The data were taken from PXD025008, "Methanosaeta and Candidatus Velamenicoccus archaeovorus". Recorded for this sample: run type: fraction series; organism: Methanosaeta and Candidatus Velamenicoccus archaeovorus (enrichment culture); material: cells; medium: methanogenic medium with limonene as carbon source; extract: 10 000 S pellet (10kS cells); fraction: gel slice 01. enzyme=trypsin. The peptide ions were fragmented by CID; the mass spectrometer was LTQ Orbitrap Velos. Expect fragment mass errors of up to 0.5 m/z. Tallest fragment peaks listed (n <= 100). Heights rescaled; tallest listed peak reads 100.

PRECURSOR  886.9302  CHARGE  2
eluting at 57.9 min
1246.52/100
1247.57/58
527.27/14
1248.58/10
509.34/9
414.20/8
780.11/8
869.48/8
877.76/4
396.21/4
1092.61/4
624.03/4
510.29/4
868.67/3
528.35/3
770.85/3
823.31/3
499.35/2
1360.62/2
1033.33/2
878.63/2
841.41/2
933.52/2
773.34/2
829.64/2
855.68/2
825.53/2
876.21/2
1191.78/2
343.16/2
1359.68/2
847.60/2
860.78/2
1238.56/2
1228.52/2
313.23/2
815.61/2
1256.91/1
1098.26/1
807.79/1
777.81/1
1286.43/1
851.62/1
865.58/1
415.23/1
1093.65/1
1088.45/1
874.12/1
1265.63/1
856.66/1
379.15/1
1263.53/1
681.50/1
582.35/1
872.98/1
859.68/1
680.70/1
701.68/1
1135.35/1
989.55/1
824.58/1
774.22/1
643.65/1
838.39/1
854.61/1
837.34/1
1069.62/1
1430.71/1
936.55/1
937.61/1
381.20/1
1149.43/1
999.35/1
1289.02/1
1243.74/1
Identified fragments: {"396.21": "b4-H2O", "414.20": "b4", "415.23": "b4 isotope", "499.35": "a5", "509.34": "b5-H2O", "527.27": "b5", "528.35": "b5 isotope", "624.03": "y10²⁺", "770.85": "y13-H2O²⁺", "780.11": "y13²⁺", "877.76": "prec-H2O²⁺", "1246.52": "y10", "1247.57": "y10 isotope"}
Assignment: TIQAIPEDMTYTFSR (near certain)
Modifications: none
Elemental formula: C78H121N19O26S
Backbone bonds with an ion: 3 of 14
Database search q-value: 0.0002
Precursor neutral mass: 1771.846 Da
Order not shown by the fragments: T1-I2, Q3-A4, P6-R15